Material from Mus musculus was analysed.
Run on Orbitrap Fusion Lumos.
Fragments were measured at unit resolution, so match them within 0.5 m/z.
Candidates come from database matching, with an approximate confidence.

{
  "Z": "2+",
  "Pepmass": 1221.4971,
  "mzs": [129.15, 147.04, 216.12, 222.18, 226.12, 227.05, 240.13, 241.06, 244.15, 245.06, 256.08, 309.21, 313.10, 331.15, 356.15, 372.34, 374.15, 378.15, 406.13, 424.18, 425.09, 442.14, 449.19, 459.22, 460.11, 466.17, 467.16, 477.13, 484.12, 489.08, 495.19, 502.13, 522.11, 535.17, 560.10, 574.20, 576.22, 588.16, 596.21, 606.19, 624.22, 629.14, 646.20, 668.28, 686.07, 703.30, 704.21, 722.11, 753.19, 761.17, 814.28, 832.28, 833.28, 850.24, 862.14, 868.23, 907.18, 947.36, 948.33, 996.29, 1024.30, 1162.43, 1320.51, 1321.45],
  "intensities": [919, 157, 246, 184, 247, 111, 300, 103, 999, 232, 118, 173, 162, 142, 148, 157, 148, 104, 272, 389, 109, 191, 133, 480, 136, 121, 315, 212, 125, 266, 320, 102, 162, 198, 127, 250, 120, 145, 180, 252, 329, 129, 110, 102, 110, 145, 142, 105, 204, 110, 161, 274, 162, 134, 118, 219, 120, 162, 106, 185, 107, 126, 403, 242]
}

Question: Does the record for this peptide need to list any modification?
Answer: Yes: cyclisation to pyroglutamate on the N-terminus and phosphorylation on S3.

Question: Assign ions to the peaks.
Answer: 129.15 y1-H2O | 147.04 y1 | 222.18 b2-H2O | 226.12 y2-H2O | 240.13 b2 | 244.15 y2 | 309.21 b3-H3PO4 | 372.34 y3 | 424.18 b4-H3PO4 | 425.09 b4-H3PO4 isotope | 442.14 y4-NH3 | 459.22 y4 | 460.11 y4 isotope | 495.19 b5-H3PO4 | 522.11 b4 | 574.20 y5 | 576.22 b5-NH3 | 624.22 b6-H3PO4 | 703.30 y6 | 722.11 b6 | 753.19 b7-H3PO4 | 814.28 y7-H2O | 832.28 y7 | 868.23 b8-H3PO4 | 947.36 y8 | 1024.30 b10-H3PO4 | 1162.43 y10 | 1320.51 y12 | 1321.45 y12 isotope

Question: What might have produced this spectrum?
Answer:
1. (-17.03)-QKS(+79.97)DAEEDGVTGSQDEEDSKPK	confident

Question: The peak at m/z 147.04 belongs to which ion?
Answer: The ion observed at m/z 147.04 is y1. It represents the last residue (K), charge 1+.